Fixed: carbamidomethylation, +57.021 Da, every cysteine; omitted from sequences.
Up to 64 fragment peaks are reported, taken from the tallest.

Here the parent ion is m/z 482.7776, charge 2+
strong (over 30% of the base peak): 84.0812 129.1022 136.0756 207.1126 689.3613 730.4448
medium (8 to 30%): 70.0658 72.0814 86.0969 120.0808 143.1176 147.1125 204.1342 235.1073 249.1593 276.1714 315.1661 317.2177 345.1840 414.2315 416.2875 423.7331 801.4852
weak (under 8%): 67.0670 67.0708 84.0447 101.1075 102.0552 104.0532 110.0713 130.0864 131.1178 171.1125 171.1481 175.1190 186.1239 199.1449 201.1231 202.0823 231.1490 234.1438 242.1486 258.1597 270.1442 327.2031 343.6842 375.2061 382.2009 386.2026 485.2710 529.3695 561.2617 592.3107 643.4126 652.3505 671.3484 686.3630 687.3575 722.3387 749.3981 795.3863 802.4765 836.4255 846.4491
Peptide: YASNIVIGK - 0.99
Modifications: none
Monoisotopic mass: 963.5389 Da
Cleavages seen: 8 of 8
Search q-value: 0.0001
Protein: Microtubule-associated protein futsch (NEZAVI_LOCUS12962, A0A9P0MW33)
Species: Nezara viridula
Order not shown by the fragments: none
Labelled peaks: 147.11 [y1]; 204.13 [y2]; 317.22 [y3]; 416.29 [y4]; 529.37 [y5]; 643.41 [y6]; 730.44 [y7]; 801.49 [y8]; 235.11 [b2]; 129.10 [y1-H2O]; 130.09 [y1-NH3]; 186.12 [y2-H2O]; 207.11 [a2]; 143.12 [int(IG-CO)]; 171.11 [int(IG)]; 202.08 [int(SN)]; 315.17 [int(SNI)]; 327.20 [int(NIV)]; 386.20 [int(ASNI)]; 414.23 [int(SNIV)]; 72.08 [immonium V]; 84.08 [immonium K-NH3]; 86.10 [immonium L/I]; 101.11 [immonium K]; 136.08 [immonium Y]

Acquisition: Taxonomy: Nezara viridula. Experimental condition: material: salivary glands; sex and stage: mature female; extract: soluble protein extract, trypsin digest. Digestion was done with trypsin. MS instrument: Q Exactive Plus.